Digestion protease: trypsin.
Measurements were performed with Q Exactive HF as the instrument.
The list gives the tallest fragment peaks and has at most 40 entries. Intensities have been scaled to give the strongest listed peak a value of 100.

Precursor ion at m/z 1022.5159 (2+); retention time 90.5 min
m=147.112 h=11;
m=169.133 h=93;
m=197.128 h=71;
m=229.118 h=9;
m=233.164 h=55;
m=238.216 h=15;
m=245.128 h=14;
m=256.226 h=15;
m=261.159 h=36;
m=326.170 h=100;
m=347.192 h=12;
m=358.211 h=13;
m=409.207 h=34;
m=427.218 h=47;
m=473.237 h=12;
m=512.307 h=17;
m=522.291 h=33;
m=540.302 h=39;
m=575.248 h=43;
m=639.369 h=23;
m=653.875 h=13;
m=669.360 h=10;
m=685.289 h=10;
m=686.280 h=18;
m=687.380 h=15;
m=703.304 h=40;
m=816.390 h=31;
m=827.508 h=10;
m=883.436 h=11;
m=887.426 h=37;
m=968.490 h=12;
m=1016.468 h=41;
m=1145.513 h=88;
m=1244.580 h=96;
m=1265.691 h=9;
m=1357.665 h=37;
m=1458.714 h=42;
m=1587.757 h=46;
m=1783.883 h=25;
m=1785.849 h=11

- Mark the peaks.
  147.112 is y1 +K | 347.192 is y3 +AE | 575.248 is y4 +C(nem) | 703.304 is y5 +Q | 816.390 is y6 +I | 887.426 is y7 +A | 1016.468 is y8 +E | 1145.513 is y9 +E | 1244.580 is y10 +V | 1357.665 is y11 +L | 1458.714 is y12 +T | 1587.757 is y13 +E | 1783.883 is y15 +PV | 261.159 is b2 +IF | 358.211 is b3 +P | 685.289 is y5-18 | 686.280 is y5-17 | 883.436 is y15-18^2 | 669.360 is b6-18 | 233.164 is a2 | 169.133 is PV-28 internal | 197.128 is PV internal | 229.118 is VE internal | 245.128 is FP internal | 326.170 is PVE internal | 427.218 is PVET internal | 473.237 is FPVE internal | 540.302 is PVETL internal | 639.369 is PVETLV internal

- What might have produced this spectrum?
  IFPVETLVEEAIQC(nem)AEK
Probability correct: 99%

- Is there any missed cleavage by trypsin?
  No site was missed.

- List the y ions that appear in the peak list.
  y1, y3, y4, y5, y6, y7, y8, y9, y10, y11, y12, y13 and y15.

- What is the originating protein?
  Enoyl-CoA hydratase, mitochondrial (Echs1, P14604), residues 212 to 228.